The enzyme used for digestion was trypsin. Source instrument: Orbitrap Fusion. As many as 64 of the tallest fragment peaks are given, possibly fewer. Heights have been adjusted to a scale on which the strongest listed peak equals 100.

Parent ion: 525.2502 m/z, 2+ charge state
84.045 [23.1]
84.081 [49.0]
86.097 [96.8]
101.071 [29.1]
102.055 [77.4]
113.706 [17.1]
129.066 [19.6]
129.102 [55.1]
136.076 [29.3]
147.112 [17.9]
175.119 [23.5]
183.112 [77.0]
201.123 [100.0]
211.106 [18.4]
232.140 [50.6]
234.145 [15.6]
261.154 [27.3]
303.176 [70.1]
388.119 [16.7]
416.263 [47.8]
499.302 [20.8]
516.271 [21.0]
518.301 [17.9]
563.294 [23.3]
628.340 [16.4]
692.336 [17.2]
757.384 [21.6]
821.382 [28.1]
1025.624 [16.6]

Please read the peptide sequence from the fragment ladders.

The precursor ion at m/z 525.2502 carries charge 2+, so its neutral mass is 1048.486 Da.

Reading the y ions from the C-terminus, with water plus a proton (19.018) as the start:
y1 175.119: +156.101 = R
y2 232.140: +57.021 = G
y3 303.176: +71.036 = A
y4 416.263: +113.087 = L/I
y5 563.294: +147.031 = M(+15.99)
y6 692.336: +129.042 = E
y7 821.382: +129.046 = E
From: last y ion; to: whole peptide (MH+); difference: 228.11 = a gap, perhaps D + L/I, or E + V, or M + P

These singly charged ions give only part of the sequence: [228.11 Da]EEM(+15.99)LAGR. Each L may be isoleucine.

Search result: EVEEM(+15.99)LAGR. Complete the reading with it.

- EV: calculated 228.111, observed 228.11
The peptide's calculated mass is 1048.486 Da.

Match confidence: 99%
Ions assigned: Imm-E-H2O = 84.045; Imm-L/I = 86.097; internal AG-CO = 101.071; a1+ = 102.055; internal AG = 129.066; y1+ = 175.119; a2+ = 201.123; b2-H2O+ = 211.106; y2+ = 232.140; y3+ = 303.176; y4+ = 416.263; y5-CH4SO+ = 499.302; y5+ = 563.294; y6-CH4SO+ = 628.340; y6+ = 692.336; y7-CH4SO+ = 757.384; y7+ = 821.382